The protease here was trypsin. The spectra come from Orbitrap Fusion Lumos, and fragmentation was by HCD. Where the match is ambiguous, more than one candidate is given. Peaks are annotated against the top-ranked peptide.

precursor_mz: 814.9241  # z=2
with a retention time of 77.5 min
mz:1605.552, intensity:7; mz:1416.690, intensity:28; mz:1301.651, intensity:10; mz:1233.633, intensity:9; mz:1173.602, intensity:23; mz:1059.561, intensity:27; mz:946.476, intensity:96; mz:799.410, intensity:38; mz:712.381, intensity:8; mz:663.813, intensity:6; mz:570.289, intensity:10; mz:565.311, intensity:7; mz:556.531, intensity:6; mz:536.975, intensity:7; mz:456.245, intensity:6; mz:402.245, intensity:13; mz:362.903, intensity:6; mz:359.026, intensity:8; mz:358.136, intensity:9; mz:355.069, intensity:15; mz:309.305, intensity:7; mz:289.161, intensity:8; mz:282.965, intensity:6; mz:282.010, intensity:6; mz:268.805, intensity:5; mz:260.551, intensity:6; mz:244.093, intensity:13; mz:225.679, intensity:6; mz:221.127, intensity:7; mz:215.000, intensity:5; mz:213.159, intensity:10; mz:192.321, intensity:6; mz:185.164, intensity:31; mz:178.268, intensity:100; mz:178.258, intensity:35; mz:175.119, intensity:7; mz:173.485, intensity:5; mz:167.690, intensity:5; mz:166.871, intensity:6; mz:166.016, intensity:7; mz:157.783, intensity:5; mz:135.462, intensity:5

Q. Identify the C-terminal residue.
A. Arginine [R].

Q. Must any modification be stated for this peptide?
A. No, none to report.

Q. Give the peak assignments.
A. {"y1": 175.119, "a2": 185.164, "b2": 213.159, "internal DQ": 244.093, "y2": 289.161, "internal DQN": 358.136, "y3": 402.245, "b4": 456.245, "y4": 565.311, "b5": 570.289, "y5": 712.381, "y6": 799.410, "y7": 946.476, "y8": 1059.561, "y9": 1173.602, "y10": 1301.651, "y11": 1416.690}

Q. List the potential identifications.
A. LVDQNIFSFYLNR (confidence 99%)